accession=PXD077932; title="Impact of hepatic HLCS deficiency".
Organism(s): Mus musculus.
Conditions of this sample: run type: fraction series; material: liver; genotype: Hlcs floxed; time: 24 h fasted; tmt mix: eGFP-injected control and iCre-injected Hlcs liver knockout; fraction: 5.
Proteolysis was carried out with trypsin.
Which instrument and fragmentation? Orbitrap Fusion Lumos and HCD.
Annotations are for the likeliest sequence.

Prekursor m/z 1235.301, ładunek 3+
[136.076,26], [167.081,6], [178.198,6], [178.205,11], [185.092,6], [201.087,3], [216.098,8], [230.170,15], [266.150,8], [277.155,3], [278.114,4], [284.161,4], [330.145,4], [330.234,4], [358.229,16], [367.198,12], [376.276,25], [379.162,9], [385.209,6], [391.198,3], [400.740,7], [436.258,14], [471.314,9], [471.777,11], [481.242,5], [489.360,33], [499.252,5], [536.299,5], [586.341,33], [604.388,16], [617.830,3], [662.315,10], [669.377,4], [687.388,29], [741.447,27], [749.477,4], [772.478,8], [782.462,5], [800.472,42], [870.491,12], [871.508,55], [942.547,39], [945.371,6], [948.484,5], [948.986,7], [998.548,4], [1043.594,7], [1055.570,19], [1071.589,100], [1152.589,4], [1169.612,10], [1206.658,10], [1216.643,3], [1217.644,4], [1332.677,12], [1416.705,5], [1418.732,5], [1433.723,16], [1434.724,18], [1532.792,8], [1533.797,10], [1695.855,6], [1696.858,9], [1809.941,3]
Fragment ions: 1071.589 is b8+; 871.508 is b6+; 800.472 is b5+; 942.547 is b7+; 586.341 is b3+; 489.360 is y2+; 687.388 is b4+; 741.447 is y4+; 136.076 is imm(Y); 376.276 is y1+; 1055.570 is y7+; 1434.724 is y10+ iso1; 604.388 is y3+; 1433.723 is y10+; 358.229 is b1+; 230.170 is cleaved tag; 870.491 is y5+; 1332.677 is y9+; 662.315 is int PSVTNY; 1169.612 is y8+; 1533.797 is y11+ iso1; 1696.858 is y12+ iso1; 379.162 is int TNY; 471.314 is b2+; 266.150 is int PSV-H2O; 1532.792 is y11+; 216.098 is int TN; 772.478 is a5+; 1043.594 is a8+; 185.092 is int PS; 1695.855 is y12+; 167.081 is int PS-H2O; 385.209 is int LAAE; 782.462 is b5-H2O+; 499.252 is int PSVTN; 1418.732 is b11+; 1416.705 is y10-NH3+; 330.234 is a1+; 669.377 is b4-H2O+; 1217.644 is b9-H2O+ iso1; 998.548 is y6+; 284.161 is int PSV; 1152.589 is y8-NH3+; 278.114 is int NY; 277.155 is int YL; 391.198 is int NYL; 1216.643 is b9-H2O+; 201.087 is int AE
Interpretation: [TMT6plex]-QIDTLAAEYPSVTNYLYVTYNGQEHDIK[TMT6plex] - confident, 99%
Mods: a TMT 6/10/11-plex tag on the N-terminus and a TMT 6/10/11-plex tag on K28
Matched intensity: 86%
Backbone bonds with an ion: 21 of 27
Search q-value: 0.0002
Precursor neutral mass: 3702.881 Da